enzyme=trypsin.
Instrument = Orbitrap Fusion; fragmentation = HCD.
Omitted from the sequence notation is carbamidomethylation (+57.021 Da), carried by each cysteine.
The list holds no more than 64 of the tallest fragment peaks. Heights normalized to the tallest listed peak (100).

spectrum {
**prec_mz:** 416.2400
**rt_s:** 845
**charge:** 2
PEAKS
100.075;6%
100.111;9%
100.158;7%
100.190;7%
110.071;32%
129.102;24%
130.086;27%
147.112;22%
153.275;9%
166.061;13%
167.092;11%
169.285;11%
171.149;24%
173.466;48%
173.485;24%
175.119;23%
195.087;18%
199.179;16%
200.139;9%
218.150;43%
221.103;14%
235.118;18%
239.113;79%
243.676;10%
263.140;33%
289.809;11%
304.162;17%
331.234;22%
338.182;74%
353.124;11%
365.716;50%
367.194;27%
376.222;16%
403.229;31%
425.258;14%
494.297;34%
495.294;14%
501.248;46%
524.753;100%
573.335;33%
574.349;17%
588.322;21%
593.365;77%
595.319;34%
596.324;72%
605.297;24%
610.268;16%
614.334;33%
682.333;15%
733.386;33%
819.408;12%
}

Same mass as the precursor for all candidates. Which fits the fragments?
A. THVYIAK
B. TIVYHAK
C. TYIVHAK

Option A, THVYIAK. b and y ion matches: 10 for A, 4 for B and 4 for C.

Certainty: almost certain, 99%
Ions assigned:
ion	m/z
y1	147.112
y2	218.150
y3	331.234
y4	494.297
y5	593.365
y6²⁺	365.716
b2	239.113
b3	338.182
b4	501.248
b5	614.334
y1-H2O	129.102
y1-NH3	130.086
y2-H2O	200.139
b2-H2O	221.103
b5-H2O	596.324
int VY	263.140
int VYI	376.222
imm H	110.071